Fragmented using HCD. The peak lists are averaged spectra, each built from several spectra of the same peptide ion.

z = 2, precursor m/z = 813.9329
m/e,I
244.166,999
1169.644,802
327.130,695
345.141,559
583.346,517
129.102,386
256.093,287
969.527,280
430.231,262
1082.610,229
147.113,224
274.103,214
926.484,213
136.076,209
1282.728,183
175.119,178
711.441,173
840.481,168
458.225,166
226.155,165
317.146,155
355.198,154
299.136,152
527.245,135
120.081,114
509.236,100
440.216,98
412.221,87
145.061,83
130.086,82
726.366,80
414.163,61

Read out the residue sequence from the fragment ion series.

A precursor at m/z 813.9329 with charge 2+ means a neutral mass of 1625.851 Da.

y ladder, read from the C-terminal end, beginning with water plus a proton (19.018):
y1 147.113: +128.095 = K
y2 244.166: +97.053 = P
y? 583.346: +339.180 = a gap (residues unknown)
y? 711.441: +128.095 = K
y? 840.481: +129.040 = E
y? 969.527: +129.046 = E
y? 1082.610: +113.083 = L/I
y? 1169.644: +87.034 = S
y? 1282.728: +113.084 = L/I
The gap from the last y ion to the whole peptide (MH+) is 344.13, which corresponds to a gap (residues unknown)

b series, reading in from the N-terminus, initial value a proton (1.007):
b? 274.103: +273.096 = a gap that fits S + W (order open)
b? 345.141: +71.038 = A
b? 458.225: +113.084 = L/I

Partial sequence: <273.096>ALSLEEK<339.180>PK. L stands for leucine or isoleucine, which have the same mass.

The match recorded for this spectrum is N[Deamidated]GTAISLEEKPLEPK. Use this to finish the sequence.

273.096: N[Deamidated]GT, 273.096 by calculation
339.180: PLE, 339.179 by calculation
The whole peptide comes to 1625.851 Da, against 1625.851 measured.

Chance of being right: 99%
Fragment assignments:
y2+	244.166
y10+	1169.644
b4-H2O+	327.130
b4+	345.141
y5+	583.346
y1-H2O+	129.102
b3-H2O+	256.093
y8+	969.527
a5+	430.231
y9+	1082.610
y1+	147.113
b3+	274.103
y11+	1282.728
y6+	711.441
y7+	840.481
b5+	458.225
y2-H2O+	226.155
a4+	317.146
y3-H2O+	355.198
b6-H2O+	527.245
b5-H2O+	440.216
a2+	145.061
y1-NH3+	130.086